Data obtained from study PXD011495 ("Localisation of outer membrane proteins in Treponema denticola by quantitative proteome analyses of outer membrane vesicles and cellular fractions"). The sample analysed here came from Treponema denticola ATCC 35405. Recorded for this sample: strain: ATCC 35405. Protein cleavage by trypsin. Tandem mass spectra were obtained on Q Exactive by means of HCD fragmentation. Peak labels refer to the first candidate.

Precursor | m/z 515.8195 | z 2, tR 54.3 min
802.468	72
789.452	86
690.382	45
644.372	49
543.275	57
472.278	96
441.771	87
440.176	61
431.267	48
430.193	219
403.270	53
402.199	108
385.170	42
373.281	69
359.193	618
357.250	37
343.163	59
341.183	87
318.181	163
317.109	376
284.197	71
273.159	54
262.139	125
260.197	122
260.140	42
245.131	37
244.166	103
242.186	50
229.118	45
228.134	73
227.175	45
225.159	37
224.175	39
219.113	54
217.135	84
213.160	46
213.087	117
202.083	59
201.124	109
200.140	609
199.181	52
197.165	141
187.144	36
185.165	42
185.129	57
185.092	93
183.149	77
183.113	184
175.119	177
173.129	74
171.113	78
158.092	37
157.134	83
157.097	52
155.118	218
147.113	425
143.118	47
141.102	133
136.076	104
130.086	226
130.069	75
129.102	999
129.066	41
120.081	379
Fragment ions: 147.113 y1+; 262.139 y2+; 359.193 y3+; 472.278 y4+; 690.382 y6+; 789.452 y7+; 242.186 b2+; 129.102 y1-H2O+; 130.086 y1-NH3+; 341.183 y3-H2O+; 224.175 b2-H2O+; 225.159 b2-NH3+; 284.197 int IVA; 318.181 int VAF; 431.267 int IVAF; 120.081 immonium F
Assignment: KIVAFLPDK
How sure: 99%
Alternatives: none
Modified residues: none | Precursor mass error: +2.1 ppm | Explained intensity: 43% | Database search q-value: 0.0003 | Protein match: ABC transporter, ATP-binding protein (TDE_0167, Q73RC3) | Position in protein: 75-83 | Taxon: Treponema denticola | Neutral mass: 1029.624 Da